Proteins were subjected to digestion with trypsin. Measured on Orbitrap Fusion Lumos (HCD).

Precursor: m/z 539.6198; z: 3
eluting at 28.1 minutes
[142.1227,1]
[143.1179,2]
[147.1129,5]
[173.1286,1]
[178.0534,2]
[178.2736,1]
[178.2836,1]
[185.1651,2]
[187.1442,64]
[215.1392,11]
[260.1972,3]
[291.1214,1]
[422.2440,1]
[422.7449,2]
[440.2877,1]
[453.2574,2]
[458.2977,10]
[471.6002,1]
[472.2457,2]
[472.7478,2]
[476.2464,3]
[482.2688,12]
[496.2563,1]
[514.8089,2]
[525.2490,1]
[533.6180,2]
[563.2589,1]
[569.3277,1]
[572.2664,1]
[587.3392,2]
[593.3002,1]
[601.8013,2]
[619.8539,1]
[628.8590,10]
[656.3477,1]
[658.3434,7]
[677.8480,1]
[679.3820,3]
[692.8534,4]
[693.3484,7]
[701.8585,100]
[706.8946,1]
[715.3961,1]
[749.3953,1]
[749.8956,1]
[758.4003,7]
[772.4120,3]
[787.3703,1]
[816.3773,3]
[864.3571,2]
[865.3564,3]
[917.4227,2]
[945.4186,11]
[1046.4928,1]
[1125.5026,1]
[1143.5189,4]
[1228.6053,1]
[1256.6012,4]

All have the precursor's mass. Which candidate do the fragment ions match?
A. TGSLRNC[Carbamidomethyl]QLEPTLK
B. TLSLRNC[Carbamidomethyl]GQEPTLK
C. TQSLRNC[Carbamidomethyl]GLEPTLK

TLSLRNC[Carbamidomethyl]GQEPTLK, option B.

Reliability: 0.99
Peak annotations:
147.1129  y(1)
187.1442  a(2)
215.1392  b(2)
260.1972  y(2)
440.2877  y(4)-H2O
458.2977  y(4)
533.6180  p-H2O³⁺
569.3277  y(5)-H2O
587.3392  y(5)
601.8013  y(10)²⁺
658.3434  y(11)²⁺
692.8534  y(12)-H2O²⁺
693.3484  y(12)-NH3²⁺
701.8585  y(12)²⁺
715.3961  y(6)
749.3953  y(13)-H2O²⁺
749.8956  y(13)-H2O²⁺ iso1
758.4003  y(13)²⁺
772.4120  y(7)
1046.4928  y(9)
1228.6053  a(11)
1256.6012  b(11)